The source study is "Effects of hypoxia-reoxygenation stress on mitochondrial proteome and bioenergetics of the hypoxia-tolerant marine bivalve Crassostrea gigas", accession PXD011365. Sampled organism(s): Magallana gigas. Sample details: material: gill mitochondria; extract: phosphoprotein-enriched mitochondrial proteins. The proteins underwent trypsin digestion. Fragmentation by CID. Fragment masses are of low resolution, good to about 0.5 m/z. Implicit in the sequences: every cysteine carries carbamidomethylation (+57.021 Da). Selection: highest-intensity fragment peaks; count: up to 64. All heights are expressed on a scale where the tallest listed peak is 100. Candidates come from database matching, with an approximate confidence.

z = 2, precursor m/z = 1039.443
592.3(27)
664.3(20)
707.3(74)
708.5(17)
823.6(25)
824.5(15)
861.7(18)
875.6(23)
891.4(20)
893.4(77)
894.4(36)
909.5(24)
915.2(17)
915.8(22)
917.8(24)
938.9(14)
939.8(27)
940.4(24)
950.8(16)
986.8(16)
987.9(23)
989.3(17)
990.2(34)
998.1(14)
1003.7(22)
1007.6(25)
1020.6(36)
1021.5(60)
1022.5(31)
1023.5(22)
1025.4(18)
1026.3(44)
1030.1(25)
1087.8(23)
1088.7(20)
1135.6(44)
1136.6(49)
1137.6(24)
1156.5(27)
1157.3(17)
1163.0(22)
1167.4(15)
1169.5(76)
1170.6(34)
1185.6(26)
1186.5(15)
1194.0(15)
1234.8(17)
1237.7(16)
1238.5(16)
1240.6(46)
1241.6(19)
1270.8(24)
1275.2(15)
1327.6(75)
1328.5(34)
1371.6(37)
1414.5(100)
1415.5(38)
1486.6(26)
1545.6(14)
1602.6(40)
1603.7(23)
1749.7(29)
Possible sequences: {"AQEFGMSSAEFWDQETSK": 0.99}
Calculated mass: 2076.8735 Da
Cleavages seen: 10 of 17
Precursor neutral mass: 2076.871 Da
Peak labels: y5 at 592.3, b6 at 664.3, y6 at 707.3, y6 isotope at 708.5, y15^2 at 875.6, b9-H2O at 891.4, y7 at 893.4, y7 isotope at 894.4, b9 at 909.5, b11-H2O at 1167.4, y9 at 1169.5, y9 isotope at 1170.6, b11 at 1185.6, b11 isotope at 1186.5, y10 at 1240.6, y10 isotope at 1241.6, y11 at 1327.6, y11 isotope at 1328.5, b12 at 1371.6, y12 at 1414.5, y12 isotope at 1415.5, b13 at 1486.6, y13 at 1545.6, y14 at 1602.6, y14 isotope at 1603.7, y15 at 1749.7